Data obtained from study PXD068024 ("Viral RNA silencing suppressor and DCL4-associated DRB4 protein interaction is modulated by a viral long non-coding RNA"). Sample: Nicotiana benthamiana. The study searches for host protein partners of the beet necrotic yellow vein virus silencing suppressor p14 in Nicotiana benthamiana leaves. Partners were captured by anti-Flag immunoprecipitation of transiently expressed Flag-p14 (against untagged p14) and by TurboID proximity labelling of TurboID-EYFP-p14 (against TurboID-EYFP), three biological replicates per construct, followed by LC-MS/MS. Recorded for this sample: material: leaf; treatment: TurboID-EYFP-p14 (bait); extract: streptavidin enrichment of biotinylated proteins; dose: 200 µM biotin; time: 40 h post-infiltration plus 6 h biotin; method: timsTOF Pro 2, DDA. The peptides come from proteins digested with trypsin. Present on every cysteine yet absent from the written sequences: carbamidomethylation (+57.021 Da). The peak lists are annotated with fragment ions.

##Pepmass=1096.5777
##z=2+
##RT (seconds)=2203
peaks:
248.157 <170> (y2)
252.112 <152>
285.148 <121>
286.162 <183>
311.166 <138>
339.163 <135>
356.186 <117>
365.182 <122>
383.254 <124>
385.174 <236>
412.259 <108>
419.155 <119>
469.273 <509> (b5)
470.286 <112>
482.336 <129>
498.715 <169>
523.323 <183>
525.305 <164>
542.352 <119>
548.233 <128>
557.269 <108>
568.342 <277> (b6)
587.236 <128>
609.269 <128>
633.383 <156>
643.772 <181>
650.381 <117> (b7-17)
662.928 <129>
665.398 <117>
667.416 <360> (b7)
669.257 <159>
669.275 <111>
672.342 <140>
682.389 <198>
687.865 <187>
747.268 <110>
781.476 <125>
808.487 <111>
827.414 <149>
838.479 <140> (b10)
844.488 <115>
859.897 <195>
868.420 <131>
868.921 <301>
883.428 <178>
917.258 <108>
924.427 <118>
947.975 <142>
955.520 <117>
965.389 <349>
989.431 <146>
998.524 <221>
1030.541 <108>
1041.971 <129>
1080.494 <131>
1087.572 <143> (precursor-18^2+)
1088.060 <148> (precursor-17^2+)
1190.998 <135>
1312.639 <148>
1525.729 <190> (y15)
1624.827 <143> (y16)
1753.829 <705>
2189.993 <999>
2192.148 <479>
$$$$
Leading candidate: GQVLAVVGGGDTATEEAIYLTK
Match confidence: 0.60
Alternative assignments: n/a
Neutral mass: 2191.141 Da